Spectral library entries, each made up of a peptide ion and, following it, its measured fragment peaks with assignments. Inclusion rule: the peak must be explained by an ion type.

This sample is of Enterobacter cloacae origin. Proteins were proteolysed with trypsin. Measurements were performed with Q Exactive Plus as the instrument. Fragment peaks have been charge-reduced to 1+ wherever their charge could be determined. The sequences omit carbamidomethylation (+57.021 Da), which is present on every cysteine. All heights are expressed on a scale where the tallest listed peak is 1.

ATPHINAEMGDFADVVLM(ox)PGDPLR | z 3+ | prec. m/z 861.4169
    235.117; 0.03 "internal PH"
    261.127; 0.03 "internal LM(ox)"
    286.139; 0.03 "internal ADV"
    304.096; 0.04 "internal MGD"
    334.140; 0.08 "internal DFA"
    385.256; 0.55 "y3"
    407.205; 0.03 "b4"
    500.284; 0.03 "y4"
    520.290; 0.04 "b5"
    557.309; 0.03 "y5"
    633.783; 0.02 "b12-H2O++"
    637.331; 0.03 "y6-NH3"
    642.790; 0.06 "b12++"
    654.359; 1.00 "y6"
    662.326; 0.05 "internal PHINAE"
    705.369; 0.05 "b7"
    776.344; 0.04 "b15-H2O++"
    783.383; 0.03 "y7-H2O"
    801.393; 0.39 "y7"
    816.395; 0.04 "b8-H2O"
    834.411; 0.19 "b8"
    850.483; 0.25 "y8-CH4SO"
    914.478; 0.43 "y8"
    949.552; 0.18 "y9-CH4SO"
    1013.546; 0.28 "y9"
    1022.472; 0.05 "b10"
    1119.486; 0.06 "b11-H2O"
    1137.500; 0.43 "b11"
    1163.647; 0.08 "y11-CH4SO"
    1227.643; 0.11 "y11"
    1256.578; 0.07 "a12"
    1284.564; 0.07 "b12"
    1337.597; 0.05 "b13-H2O"
    1355.602; 0.05 "b13"
    1452.622; 0.09 "b14-H2O"
    1470.634; 0.51 "b14"
    1569.708; 0.18 "b15"
    1668.775; 0.04 "b16"
Chance of being right: 99%